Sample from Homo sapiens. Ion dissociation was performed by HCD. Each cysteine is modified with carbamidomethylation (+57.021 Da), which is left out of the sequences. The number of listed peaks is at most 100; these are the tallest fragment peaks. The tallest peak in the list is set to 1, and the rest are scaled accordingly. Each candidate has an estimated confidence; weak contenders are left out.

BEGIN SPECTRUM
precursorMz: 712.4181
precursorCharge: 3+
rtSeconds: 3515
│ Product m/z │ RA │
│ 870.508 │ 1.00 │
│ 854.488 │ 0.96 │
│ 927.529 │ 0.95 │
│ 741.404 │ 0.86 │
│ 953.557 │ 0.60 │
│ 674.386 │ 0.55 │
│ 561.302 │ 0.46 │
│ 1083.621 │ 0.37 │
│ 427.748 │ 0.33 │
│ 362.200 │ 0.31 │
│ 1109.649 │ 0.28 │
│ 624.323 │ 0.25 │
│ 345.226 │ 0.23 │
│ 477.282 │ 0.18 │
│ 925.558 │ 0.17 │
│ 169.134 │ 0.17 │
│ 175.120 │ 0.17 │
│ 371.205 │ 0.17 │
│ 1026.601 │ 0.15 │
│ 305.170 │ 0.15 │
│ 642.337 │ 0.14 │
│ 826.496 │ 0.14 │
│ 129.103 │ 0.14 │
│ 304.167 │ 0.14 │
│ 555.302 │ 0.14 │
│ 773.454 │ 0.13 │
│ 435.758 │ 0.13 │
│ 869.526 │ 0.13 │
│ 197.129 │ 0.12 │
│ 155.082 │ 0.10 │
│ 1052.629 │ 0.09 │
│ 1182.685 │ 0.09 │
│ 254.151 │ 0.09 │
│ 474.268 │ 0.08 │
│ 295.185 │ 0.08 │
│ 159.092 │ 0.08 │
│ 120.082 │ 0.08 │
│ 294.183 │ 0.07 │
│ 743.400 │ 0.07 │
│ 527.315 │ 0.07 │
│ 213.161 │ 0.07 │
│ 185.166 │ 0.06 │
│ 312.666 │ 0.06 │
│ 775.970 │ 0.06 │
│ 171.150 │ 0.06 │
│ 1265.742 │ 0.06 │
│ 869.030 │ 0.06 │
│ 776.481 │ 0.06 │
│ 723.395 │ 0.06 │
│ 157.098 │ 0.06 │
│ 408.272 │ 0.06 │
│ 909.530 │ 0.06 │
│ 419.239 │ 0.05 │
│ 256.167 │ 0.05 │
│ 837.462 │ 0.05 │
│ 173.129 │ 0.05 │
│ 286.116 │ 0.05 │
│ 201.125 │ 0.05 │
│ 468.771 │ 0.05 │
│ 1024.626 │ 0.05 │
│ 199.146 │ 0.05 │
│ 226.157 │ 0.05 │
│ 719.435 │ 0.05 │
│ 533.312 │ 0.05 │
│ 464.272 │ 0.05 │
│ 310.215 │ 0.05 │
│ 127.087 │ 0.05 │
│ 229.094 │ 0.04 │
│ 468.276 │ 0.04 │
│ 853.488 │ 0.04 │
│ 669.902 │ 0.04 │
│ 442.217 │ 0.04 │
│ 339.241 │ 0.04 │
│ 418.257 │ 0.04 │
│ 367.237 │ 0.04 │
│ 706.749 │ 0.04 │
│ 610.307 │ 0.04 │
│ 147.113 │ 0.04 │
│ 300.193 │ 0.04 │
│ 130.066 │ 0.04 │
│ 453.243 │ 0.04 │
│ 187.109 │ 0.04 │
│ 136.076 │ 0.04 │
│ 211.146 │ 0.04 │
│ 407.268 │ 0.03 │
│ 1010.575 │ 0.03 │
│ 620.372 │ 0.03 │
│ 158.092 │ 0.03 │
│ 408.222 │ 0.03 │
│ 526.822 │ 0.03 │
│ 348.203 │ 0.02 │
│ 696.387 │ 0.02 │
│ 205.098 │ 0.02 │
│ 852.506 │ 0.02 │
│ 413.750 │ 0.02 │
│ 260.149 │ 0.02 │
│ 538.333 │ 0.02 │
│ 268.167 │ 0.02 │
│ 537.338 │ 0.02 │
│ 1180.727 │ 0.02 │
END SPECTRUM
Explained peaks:
- y1, 175.120
- y3, 345.226
- y4, 474.268
- y5, 561.302
- y6, 674.386
- y7, 773.454
- y8, 870.508
- y8^2, 435.758
- y9, 927.529
- y9^2, 464.272
- y10, 1026.601
- y11, 1083.621
- y12, 1182.685
- b4, 442.217
- b5, 555.302
- b6, 642.337
- b7, 741.404
- b7^2, 371.205
- b8, 854.488
- b8^2, 427.748
- b9, 953.557
- b9^2, 477.282
- b10, 1052.629
- b10^2, 526.822
- b11, 1109.649
- b13, 1265.742
- y1-17, 158.092
- y8-18, 852.506
- y8-17, 853.488
- y11-18^2, 533.312
- b6-18, 624.323
- b6-18^2, 312.666
- b7-18, 723.395
- b7-18^2, 362.200
- b8-17, 837.462
- b8-17^2, 419.239
- b9-18^2, 468.276
- b9-17^2, 468.771
- a8, 826.496
- a9, 925.558
- a10, 1024.626
- precursor-17^3, 706.749
- int. GP-28, 127.087
- int. VG-28, 129.103
- int. GP, 155.082
- int. VG, 157.098
- int. PV-28, 169.134
- int. VV-28, 171.150
- int. IS-28, 173.129
- int. VL-28, 185.166
- int. SV, 187.109
- int. PV, 197.129
- int. VV, 199.146
- int. IS, 201.125
- int. VL, 213.161
- int. NN, 229.094
- int. VGP, 254.151
- int. VVG, 256.167
- int. NNG, 286.116
- int. ISV, 300.193
- int. PVL, 310.215
- int. GPVL, 367.237
Best candidate: RNNGISVLVVGVGPVLSEGLR
Confidence: firm
Modifications: none | Elemental formula: C93H163N29O28 | Monoisotopic mass: 2134.2222 Da | Share of listed intensity explained: 85% | Backbone bonds with an ion: 16 of 20 | Organism: Homo sapiens